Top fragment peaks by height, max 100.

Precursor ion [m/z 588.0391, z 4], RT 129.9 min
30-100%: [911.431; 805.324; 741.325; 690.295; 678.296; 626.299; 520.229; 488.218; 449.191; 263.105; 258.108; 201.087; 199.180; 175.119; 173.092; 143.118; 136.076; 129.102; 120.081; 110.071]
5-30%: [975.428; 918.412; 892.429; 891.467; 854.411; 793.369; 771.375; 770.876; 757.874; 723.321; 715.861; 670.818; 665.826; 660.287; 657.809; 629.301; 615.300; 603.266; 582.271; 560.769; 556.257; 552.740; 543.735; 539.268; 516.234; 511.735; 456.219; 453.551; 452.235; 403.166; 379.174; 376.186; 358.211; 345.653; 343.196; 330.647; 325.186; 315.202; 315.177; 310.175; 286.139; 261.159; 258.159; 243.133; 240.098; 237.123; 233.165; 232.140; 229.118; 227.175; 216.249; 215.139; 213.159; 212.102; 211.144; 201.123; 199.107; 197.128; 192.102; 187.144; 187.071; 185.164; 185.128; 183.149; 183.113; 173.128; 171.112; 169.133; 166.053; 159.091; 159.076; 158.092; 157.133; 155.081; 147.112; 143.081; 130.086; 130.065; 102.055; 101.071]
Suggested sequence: IIFASLPNPEHTVTIGTAGC(+57.02)GR and a calcium ion in place of two protons (+37.947 Da), position not fixed by the fragments
Probability: 0.40
Alternative assignments: none
Fragment matches:
imm. H 110.071
imm. F 120.081
y1-NH3 158.092
y1 175.119
a2 199.180
b2 227.175
y2 232.140
internal-LPN 325.186
y7-H2O++ 330.647
internal-IGTA 343.196
y4 449.191
y5 520.229
y6-H2O 603.266
y12++ 615.300
b11++ 629.301
y7-H2O 660.287
b12-H2O++ 670.818
y7 678.296
b14-H2O++ 770.876
b14-NH3++ 771.375
y9 892.429

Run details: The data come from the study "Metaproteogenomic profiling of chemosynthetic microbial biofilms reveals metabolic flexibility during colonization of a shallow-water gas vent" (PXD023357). Proteins were subjected to digestion with trypsin.